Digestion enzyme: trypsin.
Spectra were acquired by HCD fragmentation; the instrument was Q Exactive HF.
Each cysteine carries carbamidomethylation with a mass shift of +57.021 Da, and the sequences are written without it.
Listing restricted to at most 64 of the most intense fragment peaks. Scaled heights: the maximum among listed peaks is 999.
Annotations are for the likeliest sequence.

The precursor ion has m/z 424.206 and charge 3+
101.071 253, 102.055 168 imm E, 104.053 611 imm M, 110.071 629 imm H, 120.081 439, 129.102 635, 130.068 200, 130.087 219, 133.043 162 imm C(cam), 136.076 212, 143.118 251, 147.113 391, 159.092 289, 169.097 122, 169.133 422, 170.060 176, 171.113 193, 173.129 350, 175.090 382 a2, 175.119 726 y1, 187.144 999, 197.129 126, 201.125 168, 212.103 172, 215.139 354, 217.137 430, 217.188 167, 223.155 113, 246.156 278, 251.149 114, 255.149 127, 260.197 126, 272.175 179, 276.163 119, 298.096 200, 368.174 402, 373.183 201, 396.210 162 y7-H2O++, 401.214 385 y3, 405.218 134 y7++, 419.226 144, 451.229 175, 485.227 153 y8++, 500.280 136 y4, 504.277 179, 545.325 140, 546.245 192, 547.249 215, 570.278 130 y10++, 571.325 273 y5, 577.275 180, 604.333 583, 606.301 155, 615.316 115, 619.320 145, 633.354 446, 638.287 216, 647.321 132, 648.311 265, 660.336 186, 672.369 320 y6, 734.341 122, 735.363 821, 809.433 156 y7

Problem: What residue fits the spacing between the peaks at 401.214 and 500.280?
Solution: Observed difference: 99.066. Matching residue: valine (V). Residue mass: 99.068.

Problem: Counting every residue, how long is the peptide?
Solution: It contains 11 residues.

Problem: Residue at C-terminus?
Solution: Arginine, written R.

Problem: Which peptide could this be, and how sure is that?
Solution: MAVCHTAVPER (99%)